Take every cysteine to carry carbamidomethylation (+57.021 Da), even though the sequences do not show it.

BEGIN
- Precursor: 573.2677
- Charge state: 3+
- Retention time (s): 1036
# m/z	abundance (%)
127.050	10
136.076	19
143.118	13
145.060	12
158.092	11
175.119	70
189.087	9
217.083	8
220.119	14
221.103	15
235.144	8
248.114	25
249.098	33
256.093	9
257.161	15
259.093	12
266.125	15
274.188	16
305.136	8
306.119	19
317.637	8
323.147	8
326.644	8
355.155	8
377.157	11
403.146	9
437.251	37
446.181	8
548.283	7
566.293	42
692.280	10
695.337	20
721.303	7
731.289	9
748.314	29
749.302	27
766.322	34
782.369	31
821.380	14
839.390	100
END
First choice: unidentified
Neutral mass: 1716.781 Da

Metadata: Digested with trypsin. Fragmentation was done with HCD.